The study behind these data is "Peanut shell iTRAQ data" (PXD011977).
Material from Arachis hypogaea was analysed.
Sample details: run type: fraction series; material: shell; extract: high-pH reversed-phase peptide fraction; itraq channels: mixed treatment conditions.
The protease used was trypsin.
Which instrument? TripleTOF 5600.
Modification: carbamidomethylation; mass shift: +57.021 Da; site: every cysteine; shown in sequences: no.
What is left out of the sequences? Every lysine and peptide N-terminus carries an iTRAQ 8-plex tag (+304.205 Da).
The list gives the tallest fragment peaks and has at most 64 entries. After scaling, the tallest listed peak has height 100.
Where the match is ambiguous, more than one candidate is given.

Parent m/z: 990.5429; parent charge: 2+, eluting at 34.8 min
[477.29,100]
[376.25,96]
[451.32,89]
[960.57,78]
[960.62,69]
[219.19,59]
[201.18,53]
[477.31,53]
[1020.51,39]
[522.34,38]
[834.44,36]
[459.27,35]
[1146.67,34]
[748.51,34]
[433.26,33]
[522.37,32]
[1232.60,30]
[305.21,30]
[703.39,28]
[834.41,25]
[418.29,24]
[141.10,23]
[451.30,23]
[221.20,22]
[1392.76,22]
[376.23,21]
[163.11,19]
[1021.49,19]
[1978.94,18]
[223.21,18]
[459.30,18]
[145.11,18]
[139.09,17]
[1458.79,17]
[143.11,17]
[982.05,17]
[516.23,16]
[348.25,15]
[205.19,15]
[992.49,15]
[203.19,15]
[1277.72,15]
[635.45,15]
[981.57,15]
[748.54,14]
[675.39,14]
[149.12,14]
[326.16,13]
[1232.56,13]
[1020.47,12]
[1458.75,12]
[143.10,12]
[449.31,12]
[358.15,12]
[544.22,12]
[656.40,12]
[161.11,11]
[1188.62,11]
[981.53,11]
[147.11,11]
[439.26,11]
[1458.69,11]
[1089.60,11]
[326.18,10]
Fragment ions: y1 +K = 451.32, y2 +A = 522.37, y3 +I = 635.45, y4 +L = 748.54, y6 +PD = 960.62, y7 +W = 1146.67, y8 +M = 1277.72, b1 +A = 376.25, b4 +TPE = 703.39, b5 +M = 834.44, b6 +W = 1020.51, b8 +PD = 1232.60, b10 +LI = 1458.75, a1 = 348.25, a2 = 449.31, precursor-H2O++ = 981.57, precursor-NH3++ = 982.05, PDLI internal = 439.26, PEMW internal = 544.22
Top candidate: ATPEMWPDLIAK [high, 99%]
Modified residues: only the fixed ones
Molecular formula: C77[13C]14H146N20[15N]2O24S
Error: -15.1 ppm
Share of listed intensity explained: 36%
Bonds covered: 8 of 11
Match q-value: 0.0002
Source protein: Beta-galactosidase (Ahy_B03g068786, A0A445AAT1)
Protein positions: 161-172
Taxon: Arachis hypogaea